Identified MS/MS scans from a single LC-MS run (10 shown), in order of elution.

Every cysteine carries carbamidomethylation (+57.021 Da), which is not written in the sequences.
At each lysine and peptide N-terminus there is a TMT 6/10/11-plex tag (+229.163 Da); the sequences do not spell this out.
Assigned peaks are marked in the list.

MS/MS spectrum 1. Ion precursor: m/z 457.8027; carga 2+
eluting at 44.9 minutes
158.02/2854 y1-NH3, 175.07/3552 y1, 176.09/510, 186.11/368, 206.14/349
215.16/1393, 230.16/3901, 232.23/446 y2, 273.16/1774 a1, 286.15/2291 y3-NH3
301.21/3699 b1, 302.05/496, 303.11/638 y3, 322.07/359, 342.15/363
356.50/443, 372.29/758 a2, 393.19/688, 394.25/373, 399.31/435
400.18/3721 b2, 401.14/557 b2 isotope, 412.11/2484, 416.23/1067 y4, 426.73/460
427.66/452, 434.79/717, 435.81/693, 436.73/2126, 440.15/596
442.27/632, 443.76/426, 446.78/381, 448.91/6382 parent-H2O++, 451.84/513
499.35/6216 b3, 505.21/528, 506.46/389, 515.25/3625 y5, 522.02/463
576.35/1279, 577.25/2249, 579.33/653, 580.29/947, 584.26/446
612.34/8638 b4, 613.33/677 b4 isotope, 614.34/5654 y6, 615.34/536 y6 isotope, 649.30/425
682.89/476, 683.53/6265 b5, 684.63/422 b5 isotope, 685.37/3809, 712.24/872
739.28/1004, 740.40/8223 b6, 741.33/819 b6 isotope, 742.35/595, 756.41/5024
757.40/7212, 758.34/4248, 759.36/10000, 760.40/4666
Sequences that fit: {"AVVIAGR": "99%"}
Matched intensity: 52%; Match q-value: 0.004

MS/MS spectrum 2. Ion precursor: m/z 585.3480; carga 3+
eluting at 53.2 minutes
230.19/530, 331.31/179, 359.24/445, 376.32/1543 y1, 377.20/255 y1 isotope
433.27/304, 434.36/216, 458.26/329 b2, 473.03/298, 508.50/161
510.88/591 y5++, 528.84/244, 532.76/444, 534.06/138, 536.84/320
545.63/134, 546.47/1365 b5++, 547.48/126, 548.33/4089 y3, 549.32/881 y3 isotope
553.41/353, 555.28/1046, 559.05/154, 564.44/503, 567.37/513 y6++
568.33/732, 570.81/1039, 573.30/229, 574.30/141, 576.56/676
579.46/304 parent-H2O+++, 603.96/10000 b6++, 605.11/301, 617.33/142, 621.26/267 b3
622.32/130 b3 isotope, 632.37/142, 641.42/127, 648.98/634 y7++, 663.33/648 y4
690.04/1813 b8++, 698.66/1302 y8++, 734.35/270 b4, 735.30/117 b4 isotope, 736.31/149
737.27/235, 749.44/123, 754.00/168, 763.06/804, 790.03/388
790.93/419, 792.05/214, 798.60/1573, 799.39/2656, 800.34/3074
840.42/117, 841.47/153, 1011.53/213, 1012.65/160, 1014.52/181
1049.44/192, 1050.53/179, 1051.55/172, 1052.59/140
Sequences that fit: {"EVYIKN[+0.9840]GDK": "99%"}
Matched intensity: 55%; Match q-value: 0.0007

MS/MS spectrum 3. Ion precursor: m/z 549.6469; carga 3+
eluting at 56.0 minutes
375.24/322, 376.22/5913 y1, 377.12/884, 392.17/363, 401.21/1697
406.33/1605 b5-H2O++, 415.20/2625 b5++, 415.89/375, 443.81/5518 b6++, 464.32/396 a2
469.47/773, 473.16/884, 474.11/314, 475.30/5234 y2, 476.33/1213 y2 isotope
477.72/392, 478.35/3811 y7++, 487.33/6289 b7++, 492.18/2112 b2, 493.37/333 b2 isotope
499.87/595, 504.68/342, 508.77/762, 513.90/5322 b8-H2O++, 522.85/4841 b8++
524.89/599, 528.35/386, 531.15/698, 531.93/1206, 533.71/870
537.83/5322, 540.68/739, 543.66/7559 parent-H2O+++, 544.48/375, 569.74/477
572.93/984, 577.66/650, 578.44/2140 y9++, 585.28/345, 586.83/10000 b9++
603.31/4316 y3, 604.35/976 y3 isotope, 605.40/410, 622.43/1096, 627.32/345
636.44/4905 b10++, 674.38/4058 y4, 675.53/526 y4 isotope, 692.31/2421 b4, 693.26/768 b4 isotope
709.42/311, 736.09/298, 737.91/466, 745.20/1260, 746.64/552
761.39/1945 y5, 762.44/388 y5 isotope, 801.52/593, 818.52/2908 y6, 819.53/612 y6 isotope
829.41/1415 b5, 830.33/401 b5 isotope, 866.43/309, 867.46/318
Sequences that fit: {"FDLSHGSAQVK": "99%"}
Matched intensity: 77%; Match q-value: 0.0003

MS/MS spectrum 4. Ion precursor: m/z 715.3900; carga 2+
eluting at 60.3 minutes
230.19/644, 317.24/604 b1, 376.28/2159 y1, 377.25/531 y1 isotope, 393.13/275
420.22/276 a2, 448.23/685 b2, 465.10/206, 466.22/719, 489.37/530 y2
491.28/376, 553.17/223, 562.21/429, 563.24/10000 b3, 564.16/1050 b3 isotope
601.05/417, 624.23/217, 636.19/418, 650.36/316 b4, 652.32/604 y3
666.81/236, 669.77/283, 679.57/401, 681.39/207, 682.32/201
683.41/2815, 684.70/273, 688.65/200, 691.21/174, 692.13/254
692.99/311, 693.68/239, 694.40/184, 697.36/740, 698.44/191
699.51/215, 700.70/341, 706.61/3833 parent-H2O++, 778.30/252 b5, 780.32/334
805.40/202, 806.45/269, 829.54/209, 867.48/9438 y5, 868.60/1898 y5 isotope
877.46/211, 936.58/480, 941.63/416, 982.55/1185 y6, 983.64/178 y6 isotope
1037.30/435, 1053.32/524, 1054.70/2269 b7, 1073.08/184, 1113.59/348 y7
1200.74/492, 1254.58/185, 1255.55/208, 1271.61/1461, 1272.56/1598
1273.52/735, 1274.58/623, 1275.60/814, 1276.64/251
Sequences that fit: {"SMN[+0.9840]SQYLK": "98%"}
Matched intensity: 63%; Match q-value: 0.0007

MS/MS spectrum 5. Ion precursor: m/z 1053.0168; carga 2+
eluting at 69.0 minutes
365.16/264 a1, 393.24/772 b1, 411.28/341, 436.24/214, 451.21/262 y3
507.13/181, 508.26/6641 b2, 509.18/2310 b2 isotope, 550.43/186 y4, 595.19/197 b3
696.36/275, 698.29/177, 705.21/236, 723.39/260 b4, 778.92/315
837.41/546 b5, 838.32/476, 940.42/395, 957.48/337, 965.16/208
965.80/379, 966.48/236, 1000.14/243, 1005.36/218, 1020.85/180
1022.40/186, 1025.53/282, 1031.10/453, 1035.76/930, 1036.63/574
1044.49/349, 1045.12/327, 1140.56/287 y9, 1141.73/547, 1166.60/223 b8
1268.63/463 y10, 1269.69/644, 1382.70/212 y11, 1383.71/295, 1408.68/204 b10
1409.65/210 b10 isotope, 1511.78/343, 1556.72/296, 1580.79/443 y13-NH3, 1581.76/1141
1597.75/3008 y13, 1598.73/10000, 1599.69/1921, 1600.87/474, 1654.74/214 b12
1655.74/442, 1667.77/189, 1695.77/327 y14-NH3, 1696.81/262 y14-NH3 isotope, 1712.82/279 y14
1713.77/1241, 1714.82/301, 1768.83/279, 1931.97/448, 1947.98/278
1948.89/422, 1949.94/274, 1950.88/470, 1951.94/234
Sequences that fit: {"YN[+0.9840]SQNQSNNQFVLYR": "95%"}
Matched intensity: 39%; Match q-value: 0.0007

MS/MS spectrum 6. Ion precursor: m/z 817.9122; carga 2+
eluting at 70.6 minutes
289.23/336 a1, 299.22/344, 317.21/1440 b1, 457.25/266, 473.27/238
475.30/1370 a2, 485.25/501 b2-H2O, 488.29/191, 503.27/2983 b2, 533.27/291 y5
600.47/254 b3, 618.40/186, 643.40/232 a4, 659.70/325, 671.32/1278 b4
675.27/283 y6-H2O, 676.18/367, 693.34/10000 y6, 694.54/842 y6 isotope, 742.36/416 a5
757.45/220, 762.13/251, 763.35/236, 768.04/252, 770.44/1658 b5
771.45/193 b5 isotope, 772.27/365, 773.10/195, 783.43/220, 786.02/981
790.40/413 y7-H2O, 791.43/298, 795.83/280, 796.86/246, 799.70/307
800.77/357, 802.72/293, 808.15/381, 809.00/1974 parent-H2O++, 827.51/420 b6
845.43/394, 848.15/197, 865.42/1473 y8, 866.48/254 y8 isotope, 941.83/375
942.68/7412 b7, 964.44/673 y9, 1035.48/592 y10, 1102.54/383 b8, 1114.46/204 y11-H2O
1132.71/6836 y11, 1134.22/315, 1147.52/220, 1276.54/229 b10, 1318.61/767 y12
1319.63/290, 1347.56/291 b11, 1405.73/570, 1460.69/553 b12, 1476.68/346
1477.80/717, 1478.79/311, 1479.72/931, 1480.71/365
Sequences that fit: {"SWPAVGN[+0.9840]CSSALR": "99%"}
Matched intensity: 79%; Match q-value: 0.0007

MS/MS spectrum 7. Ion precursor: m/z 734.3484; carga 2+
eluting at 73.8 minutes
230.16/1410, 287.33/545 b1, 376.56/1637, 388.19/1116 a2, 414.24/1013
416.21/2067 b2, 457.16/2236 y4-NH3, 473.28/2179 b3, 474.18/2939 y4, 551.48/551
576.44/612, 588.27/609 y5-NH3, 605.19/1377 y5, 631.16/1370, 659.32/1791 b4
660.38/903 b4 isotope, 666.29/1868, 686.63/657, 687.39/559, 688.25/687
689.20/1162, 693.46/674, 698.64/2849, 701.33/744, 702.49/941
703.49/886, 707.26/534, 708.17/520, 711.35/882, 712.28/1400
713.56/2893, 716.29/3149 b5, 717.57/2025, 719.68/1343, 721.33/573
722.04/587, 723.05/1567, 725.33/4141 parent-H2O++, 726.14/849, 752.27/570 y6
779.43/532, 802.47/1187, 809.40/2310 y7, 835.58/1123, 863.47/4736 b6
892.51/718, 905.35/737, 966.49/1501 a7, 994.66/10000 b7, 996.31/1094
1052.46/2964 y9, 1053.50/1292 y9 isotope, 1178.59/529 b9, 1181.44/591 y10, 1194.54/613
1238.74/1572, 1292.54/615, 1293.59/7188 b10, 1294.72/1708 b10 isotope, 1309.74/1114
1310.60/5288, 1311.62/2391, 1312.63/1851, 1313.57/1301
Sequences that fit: {"GEGWGFMPSDR": "99%"}
Matched intensity: 53%; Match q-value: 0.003

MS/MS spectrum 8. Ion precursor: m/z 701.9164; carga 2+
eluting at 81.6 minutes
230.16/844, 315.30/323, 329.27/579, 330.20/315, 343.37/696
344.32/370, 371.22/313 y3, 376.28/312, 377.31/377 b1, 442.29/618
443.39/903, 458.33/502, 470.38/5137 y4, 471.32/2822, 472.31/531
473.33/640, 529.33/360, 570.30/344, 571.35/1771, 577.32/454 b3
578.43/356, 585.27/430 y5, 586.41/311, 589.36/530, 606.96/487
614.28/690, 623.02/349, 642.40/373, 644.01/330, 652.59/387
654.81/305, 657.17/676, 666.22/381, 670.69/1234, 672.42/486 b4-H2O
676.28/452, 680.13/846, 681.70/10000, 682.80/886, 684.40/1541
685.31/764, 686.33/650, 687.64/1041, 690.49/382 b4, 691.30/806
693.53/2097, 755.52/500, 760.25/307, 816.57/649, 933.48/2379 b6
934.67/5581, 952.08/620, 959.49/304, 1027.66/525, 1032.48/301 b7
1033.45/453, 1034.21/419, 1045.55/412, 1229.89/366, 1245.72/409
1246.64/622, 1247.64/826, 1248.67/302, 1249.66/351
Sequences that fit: {"FTVLQDVPVR": "98%"}
Matched intensity: 17%; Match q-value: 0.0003

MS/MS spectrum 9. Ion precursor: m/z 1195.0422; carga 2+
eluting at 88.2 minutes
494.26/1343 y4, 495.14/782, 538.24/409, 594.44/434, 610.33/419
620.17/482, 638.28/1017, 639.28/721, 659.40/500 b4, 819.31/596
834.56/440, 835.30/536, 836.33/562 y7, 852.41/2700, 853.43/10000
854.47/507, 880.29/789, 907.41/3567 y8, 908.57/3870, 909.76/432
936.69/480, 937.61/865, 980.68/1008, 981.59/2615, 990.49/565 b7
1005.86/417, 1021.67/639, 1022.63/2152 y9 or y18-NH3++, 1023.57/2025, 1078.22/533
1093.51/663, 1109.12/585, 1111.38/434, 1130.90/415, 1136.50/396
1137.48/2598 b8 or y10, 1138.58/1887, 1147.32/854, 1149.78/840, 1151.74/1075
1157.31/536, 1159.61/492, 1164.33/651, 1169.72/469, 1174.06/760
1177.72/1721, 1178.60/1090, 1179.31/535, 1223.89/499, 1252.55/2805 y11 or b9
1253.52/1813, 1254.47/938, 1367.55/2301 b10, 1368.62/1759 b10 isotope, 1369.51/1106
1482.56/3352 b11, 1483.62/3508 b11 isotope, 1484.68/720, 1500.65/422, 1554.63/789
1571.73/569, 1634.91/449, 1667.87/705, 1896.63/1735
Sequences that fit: {"VCGLCGNFDDN[+0.9840]AINDFATR": "98%"}
Matched intensity: 31%; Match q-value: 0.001

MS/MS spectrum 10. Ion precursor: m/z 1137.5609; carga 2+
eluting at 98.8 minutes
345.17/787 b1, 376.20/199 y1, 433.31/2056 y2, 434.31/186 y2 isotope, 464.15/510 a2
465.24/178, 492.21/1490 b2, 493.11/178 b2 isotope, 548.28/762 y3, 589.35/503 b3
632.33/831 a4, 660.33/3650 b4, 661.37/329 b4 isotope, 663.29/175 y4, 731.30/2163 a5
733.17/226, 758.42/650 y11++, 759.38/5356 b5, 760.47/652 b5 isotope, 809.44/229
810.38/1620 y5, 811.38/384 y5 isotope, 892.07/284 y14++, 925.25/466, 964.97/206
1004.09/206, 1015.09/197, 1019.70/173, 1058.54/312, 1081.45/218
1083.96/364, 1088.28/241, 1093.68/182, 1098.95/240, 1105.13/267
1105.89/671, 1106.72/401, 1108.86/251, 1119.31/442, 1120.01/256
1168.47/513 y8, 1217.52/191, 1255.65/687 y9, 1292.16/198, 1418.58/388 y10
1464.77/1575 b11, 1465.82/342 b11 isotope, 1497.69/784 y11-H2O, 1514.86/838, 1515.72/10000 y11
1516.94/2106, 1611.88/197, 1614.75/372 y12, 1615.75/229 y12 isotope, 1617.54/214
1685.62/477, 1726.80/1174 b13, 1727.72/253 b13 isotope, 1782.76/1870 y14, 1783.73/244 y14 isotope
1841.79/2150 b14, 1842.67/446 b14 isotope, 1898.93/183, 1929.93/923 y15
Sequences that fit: {"DFPAVPYSGWDFN[+0.9840]DGK": "99%"}
Matched intensity: 82%; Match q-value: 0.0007

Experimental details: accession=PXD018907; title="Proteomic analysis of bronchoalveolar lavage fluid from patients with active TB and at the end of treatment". Sample species: Homo sapiens. Exploratory study of the host proteome in bronchoalveolar lavage fluid supernatant from tuberculosis patients, comparing active pretreatment TB cases with clinically cured patients at the end of standard 6-month therapy (one of whom later relapsed). All ten patient samples were multiplexed in a single TMT 10-plex set and fractionated into 10 fractions before LC-MS. Sample details: material: bronchoalveolar lavage fluid supernatant; mixed groups: active TB pretreatment and end of treatment in one TMT set; extract: albumin and IgG depleted, C18 StageTip fractionated peptides; fraction: fraction 4. For digestion, trypsin was used. How were the spectra acquired? On Orbitrap Fusion Lumos, using CID. Fragment tolerance: 0.5 m/z.